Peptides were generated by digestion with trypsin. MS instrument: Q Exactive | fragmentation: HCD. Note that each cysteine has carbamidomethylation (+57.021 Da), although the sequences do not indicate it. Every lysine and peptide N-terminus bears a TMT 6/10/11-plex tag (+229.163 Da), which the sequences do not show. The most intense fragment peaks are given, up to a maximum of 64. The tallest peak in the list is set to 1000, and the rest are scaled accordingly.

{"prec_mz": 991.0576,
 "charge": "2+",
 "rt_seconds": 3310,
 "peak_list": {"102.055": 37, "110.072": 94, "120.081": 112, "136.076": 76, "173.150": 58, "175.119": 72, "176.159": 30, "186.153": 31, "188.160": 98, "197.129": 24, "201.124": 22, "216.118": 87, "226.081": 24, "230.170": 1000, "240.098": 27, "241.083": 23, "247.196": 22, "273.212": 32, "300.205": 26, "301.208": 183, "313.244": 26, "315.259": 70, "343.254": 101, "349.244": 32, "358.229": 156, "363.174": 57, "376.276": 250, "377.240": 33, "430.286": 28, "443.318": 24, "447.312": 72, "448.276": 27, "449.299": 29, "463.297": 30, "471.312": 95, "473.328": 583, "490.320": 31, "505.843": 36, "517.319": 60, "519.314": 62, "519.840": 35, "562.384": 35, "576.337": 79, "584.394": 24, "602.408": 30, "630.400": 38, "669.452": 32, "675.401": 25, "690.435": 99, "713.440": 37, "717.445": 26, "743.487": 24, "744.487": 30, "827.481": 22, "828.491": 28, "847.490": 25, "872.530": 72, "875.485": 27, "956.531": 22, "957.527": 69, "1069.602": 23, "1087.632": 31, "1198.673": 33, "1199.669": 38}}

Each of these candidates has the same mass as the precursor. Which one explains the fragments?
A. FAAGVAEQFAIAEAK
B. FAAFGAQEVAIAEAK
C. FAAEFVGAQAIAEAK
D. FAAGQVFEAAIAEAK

Result: A, FAAGVAEQFAIAEAK.

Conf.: 0.99
Explained peaks: imm. E 102.055, imm. F 120.081, cleaved tag 230.170, a1 349.244, y1 376.276, b1 377.240, y2-NH3 430.286, y2 447.312, b2 448.276, b3 519.314, b4 576.337, b5 675.401, a7 847.490, b7 875.485
Probable co-eluting peptide: QILENELQIPVPK (2+), giving b2 471.312, y2 473.328, b3 584.394, y4 669.452, b4 713.440, b5 827.481, b6 956.531